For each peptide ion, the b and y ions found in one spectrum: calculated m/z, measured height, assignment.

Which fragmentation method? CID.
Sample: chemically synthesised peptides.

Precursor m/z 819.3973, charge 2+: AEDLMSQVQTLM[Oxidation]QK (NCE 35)
275.171=9 y2
316.114=11 b3
422.207=98 y3
429.198=21 b4
432.236=1 y7²⁺
496.266=1 y8²⁺
535.291=34 y4
560.238=32 b5
605.302=3 y10²⁺
636.339=91 y5
647.271=16 b6
661.844=5 y11²⁺
764.397=100 y6
775.329=34 b7
783.879=7 y13²⁺
863.466=65 y7
874.398=59 b8
991.524=25 y8
1002.456=42 b9
1078.556=100 y9
1103.504=23 b10
1209.597=49 y10
1216.588=62 b11
1322.681=3 y11
1363.623=11 b12
1437.708=1 y12
1491.682=12 b13

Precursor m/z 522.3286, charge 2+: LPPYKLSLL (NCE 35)
211.144=22 b2
245.186=1 y2
287.202=1 y5²⁺
300.181=1 b5²⁺
308.197=1 b3
332.218=1 y3
356.723=1 b6²⁺
368.734=1 y6²⁺
400.239=1 b7²⁺
417.260=27 y7²⁺
445.302=1 y4
456.781=8 b8²⁺
465.787=100 y8²⁺
471.260=1 b4
573.397=1 y5
599.355=1 b5
712.439=1 b6
736.460=2 y6
799.471=2 b7
833.513=98 y7
912.555=2 b8
930.566=2 y8

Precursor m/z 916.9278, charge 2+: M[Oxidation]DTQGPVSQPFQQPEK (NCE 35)
263.070=1 b2
276.155=1 y2
364.117=2 b3
373.208=22 y3
492.176=6 b4
501.256=10 y8²⁺
501.267=10 y4
549.197=5 b5
594.306=1 y10²⁺
629.325=6 y5
642.833=2 y11²⁺
646.250=1 b6
671.344=2 y12²⁺
735.373=9 y13²⁺
745.319=14 b7
785.897=10 y14²⁺
832.351=7 b8
843.410=1 y15²⁺
873.446=100 y7
960.409=29 b9
1001.505=15 y8
1057.462=1 b10
1088.537=50 y9
1187.605=2 y10
1204.530=6 b11
1284.658=23 y11
1332.589=14 b12
1341.680=47 y12
1460.647=33 b13
1469.738=4 y13
1557.700=1 b14
1570.786=1 y14
1685.813=1 y15
1686.743=3 b15

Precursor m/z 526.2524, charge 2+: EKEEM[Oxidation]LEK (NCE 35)
258.145=19 b2
258.619=19 b4²⁺
276.155=11 y2
332.136=2 b5²⁺
333.162=2 y5²⁺
387.187=25 b3
388.678=8 b6²⁺
389.239=12 y3
453.200=34 b7²⁺
461.731=100 y7²⁺
536.275=31 y4
663.265=11 b5
665.317=45 y5
776.349=3 b6
794.360=91 y6
905.392=35 b7
922.455=4 y7

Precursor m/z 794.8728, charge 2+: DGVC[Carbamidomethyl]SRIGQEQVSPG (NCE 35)
260.124=15 y3
272.124=1 b3
359.193=1 y4
423.200=1 b8²⁺
432.155=2 b4
487.230=4 b9²⁺
487.251=4 y5
519.187=2 b5
579.299=2 y11²⁺
615.780=22 b11²⁺
616.294=22 y6
659.314=13 y12²⁺
665.314=29 b12²⁺
675.288=15 b6
708.830=100 b13²⁺
708.849=100 y13²⁺
737.359=9 y14²⁺
744.352=5 y7
757.357=15 b14²⁺
788.372=4 b7
801.374=1 y8
845.393=6 b8
914.458=7 y9
973.452=13 b9
1070.559=2 y10
1102.495=12 b10
1157.591=4 y11
1230.553=9 b11
1317.622=2 y12
1329.622=53 b12
1416.654=58 b13
1416.690=58 y13

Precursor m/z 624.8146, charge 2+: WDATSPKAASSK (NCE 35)
234.145=3 y2
296.177=1 y6²⁺
302.114=19 b2
321.177=7 y3
344.703=4 y7²⁺
373.151=13 b3
388.219=7 y8²⁺
392.214=5 y4
429.211=3 b8²⁺
463.251=10 y5
474.261=100 y10²⁺
508.246=2 b10²⁺
531.775=31 y11²⁺
551.762=1 b11²⁺
561.230=4 b5
591.346=4 y6
658.283=1 b6
688.399=56 y7
775.431=46 y8
786.378=2 b7
857.415=3 b8
876.479=37 y9
928.452=6 b9
947.516=35 y10
1015.484=4 b10
1062.543=9 y11
1102.516=5 b11

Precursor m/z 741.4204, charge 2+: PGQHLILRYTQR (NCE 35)
283.140=29 b3
303.178=9 y2
380.229=2 b7²⁺
404.225=18 y3
420.199=42 b4
458.280=6 b8²⁺
475.283=5 y7²⁺
531.825=8 y8²⁺
533.283=100 b5
539.811=6 b9²⁺
567.289=83 y4
590.335=14 b10²⁺
600.354=48 y9²⁺
646.367=87 b6
654.365=50 b11²⁺
664.383=32 y10²⁺
692.894=30 y11²⁺
723.390=92 y5
759.451=35 b7
836.474=13 y6
915.552=52 b8
949.558=15 y7
1062.642=17 y8
1078.616=18 b9
1179.663=13 b10
1199.701=2 y9
1307.722=91 b11
1327.759=1 y10